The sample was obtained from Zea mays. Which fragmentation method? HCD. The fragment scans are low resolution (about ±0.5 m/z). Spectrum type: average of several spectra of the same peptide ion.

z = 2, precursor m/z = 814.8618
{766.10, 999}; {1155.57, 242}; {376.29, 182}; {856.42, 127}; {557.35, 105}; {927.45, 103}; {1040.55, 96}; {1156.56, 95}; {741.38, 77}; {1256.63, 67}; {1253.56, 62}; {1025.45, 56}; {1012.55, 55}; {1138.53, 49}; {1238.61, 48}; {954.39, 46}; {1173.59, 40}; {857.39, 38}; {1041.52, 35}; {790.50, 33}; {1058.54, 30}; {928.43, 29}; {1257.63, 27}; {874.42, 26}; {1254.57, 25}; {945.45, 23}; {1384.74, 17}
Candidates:
#1 GLRDDS(+79.97)DDAIDTKK	firm, 98%
PTMs: phosphorylation on S6
Share of listed intensity explained: 92%
Bonds covered: 6 of 13
Order not fixed by the main ion series: G1-D5, S6-D7, T12-K14
Identified fragments: 376.29 [y3], 557.35 [b5], 741.38 [b7-H3PO4], 766.10 [prec-H3PO4^2+], 790.50 [y7], 856.42 [b8-H3PO4], 857.39 [b8-H3PO4 iso1], 927.45 [b9-H3PO4], 928.43 [b9-H3PO4 iso1], 954.39 [b8], 1025.45 [b9], 1040.55 [b10-H3PO4], 1041.52 [b10-H3PO4 iso1], 1138.53 [b10], 1155.57 [b11-H3PO4], 1156.56 [b11-H3PO4 iso1], 1253.56 [b11], 1254.57 [b11 iso1], 1256.63 [b12-H3PO4], 1257.63 [b12-H3PO4 iso1], 1384.74 [b13-H3PO4]